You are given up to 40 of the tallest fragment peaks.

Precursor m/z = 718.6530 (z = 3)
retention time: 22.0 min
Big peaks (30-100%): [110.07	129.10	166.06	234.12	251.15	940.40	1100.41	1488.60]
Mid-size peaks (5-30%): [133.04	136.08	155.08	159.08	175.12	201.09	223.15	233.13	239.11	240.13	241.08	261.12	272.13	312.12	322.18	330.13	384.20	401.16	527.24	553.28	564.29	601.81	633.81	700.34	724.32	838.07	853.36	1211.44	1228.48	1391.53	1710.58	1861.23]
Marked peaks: 175.12 y1; 322.18 y2; 564.29 y5; 724.32 y6; 853.36 y7; 940.40 y8; 1100.41 y9; 1228.48 y10; 1391.53 y11; 1488.60 y12; 251.15 b2; 1211.44 y10-NH3; 223.15 a2; 159.08 internal TG; 233.13 internal PY-CO; 239.11 internal HT; 261.12 internal PY; 110.07 imm. H; 133.04 imm. C(cam); 136.08 imm. Y
Potential peptides:
1. IHTGEKPYQC[+57.0215]SEC[+57.0215]GNAFR 99%
Chemical formula: C90H136N28O30S2
Matched intensity: 58%
Backbone bonds with an ion: 11 of 17
Measured neutral mass: 2152.937 Da
Residues the ladder does not order: I1-H2, T3-K6, G14-A16

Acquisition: Recorded for this sample: run type: standard. Precursors were fragmented using HCD. No biological sample was used; the peptides were synthesised.